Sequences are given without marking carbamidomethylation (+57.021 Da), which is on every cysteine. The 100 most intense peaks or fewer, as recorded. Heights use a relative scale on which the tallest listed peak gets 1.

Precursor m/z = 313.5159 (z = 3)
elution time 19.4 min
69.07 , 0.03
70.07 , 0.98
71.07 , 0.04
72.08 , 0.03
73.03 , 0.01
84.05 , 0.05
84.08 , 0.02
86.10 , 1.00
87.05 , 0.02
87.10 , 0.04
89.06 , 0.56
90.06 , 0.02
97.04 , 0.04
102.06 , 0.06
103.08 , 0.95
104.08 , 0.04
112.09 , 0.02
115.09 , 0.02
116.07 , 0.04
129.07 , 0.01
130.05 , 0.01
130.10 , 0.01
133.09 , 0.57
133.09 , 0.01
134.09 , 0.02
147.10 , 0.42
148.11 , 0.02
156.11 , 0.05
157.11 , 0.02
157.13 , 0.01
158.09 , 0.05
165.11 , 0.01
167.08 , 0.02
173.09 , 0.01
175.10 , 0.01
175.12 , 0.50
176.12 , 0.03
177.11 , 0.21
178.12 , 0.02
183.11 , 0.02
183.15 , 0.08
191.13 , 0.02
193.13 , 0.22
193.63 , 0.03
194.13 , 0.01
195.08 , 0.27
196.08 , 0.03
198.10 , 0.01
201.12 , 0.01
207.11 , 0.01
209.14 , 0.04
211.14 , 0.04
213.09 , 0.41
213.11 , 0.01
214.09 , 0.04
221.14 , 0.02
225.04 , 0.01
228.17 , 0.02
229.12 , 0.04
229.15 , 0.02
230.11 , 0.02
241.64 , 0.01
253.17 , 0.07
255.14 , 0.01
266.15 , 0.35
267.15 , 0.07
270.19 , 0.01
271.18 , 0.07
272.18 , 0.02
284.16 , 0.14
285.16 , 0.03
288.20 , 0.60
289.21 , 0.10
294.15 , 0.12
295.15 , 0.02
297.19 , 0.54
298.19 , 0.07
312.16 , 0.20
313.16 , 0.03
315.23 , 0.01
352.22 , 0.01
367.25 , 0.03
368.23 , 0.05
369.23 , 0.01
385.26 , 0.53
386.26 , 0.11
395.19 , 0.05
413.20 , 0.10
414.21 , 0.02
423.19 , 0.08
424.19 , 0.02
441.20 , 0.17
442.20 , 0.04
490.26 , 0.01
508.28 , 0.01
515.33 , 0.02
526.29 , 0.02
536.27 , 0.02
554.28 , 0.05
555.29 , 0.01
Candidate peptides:
1. DPLDLPLR | confident, 98%
Modified residues: none
Chemical formula: C42H71N11O13
Calculated mass: 937.5233 Da
Precursor error: +2.8 ppm
Explained intensity: 53%
Bond coverage: 5 of 7
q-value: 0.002
Source protein: Superkiller complex protein 2 (SKIC2, Q15477)
Observed mass: 937.526 Da
Peptide ends: one end was not made by the enzyme
Order not shown by the fragments: D1-P2, L3-D4
Peak identities:
| m/z | ion |
|---|---|
| 70.07 | Imm-P |
| 71.07 | Imm-P 13C |
| 86.10 | Imm-L/I |
| 87.10 | Imm-L/I 13C |
| 112.09 | Imm-R-NH3 |
| 157.11 | y1-H2O |
| 158.09 | y1-NH3 |
| 175.12 | y1 |
| 176.12 | y1 13C |
| 183.15 | internal PL-CO |
| 193.13 | y3++ |
| 193.63 | y3++ 13C |
| 194.13 | y3++ 13C2 |
| 195.08 | b2-H2O |
| 196.08 | b2-H2O 13C |
| 201.12 | internal LD-CO |
| 211.14 | internal PL |
| 213.09 | b2 |
| 214.09 | b2 13C |
| 229.12 | internal LD |
| 270.19 | y2-H2O |
| 271.18 | y2-NH3 |
| 272.18 | y2-NH3 13C |
| 288.20 | y2 |
| 289.21 | y2 13C |
| 367.25 | y3-H2O |
| 368.23 | y3-NH3 |
| 369.23 | y3-NH3 13C |
| 385.26 | y3 |
| 386.26 | y3 13C |
| 413.20 | a4 |
| 414.21 | a4 13C |
| 423.19 | b4-H2O |
| 424.19 | b4-H2O 13C |
| 441.20 | b4 |
| 442.20 | b4 13C |
| 526.29 | a5 |
| 536.27 | b5-H2O |
| 554.28 | b5 |
| 555.29 | b5 13C |

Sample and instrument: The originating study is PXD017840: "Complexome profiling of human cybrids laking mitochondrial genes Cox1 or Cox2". The sample material stems from Homo sapiens. Blue-native PAGE of mitochondrial complexes, lanes cut into 60 slices; in-gel reduction, alkylation, trypsin digestion; nano-LC C18 30 min gradient on Q Exactive Plus, data-dependent acquisition, label-free. The protein sample was treated with trypsin for digestion. Fragmentation: HCD.